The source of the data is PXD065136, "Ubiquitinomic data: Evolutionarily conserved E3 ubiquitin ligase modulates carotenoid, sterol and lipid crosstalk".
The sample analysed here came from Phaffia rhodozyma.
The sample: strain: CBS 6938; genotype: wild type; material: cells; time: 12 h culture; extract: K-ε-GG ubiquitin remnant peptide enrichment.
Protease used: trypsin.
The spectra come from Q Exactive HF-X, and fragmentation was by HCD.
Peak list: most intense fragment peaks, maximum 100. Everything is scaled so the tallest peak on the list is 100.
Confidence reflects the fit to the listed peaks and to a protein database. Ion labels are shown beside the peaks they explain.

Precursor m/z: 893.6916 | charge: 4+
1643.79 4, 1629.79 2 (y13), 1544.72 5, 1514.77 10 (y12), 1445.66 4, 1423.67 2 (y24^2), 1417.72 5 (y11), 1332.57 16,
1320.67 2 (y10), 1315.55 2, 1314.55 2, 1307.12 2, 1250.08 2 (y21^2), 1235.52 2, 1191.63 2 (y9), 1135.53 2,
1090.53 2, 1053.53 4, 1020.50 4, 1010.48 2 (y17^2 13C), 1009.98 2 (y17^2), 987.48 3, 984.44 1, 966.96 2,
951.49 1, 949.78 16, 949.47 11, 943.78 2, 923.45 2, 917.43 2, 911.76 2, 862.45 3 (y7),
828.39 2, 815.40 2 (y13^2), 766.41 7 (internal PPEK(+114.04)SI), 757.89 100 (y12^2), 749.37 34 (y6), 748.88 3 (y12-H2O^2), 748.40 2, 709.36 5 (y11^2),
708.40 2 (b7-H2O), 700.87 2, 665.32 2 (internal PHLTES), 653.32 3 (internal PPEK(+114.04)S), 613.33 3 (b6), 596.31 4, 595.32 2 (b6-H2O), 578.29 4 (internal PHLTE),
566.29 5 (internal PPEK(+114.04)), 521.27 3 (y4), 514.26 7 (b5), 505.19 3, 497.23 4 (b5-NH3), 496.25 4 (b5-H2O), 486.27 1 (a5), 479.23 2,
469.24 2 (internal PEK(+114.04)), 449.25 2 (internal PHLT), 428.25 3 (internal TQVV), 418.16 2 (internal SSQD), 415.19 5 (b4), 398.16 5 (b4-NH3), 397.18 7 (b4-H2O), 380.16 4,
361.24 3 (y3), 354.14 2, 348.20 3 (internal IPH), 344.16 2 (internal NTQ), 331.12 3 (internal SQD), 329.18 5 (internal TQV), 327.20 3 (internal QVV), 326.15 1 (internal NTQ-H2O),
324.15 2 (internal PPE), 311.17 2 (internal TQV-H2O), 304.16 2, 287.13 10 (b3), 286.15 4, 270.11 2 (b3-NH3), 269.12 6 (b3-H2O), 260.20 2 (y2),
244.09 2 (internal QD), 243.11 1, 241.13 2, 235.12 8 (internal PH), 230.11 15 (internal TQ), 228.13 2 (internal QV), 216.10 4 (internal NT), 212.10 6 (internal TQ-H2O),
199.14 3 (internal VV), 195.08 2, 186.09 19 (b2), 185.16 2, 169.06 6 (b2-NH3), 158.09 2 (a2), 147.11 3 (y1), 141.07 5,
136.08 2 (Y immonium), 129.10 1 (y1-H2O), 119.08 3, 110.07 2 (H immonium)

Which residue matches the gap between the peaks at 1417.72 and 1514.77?
The spacing of 97.05 matches proline (P), whose residue mass is 97.05.

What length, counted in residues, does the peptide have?
Number of residues: 31.

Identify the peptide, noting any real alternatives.
ANTQVVIPHLTESYSSSQDPPEK(+114.04)SIPMC(+57.02)TLK 0.99

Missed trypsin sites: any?
None present.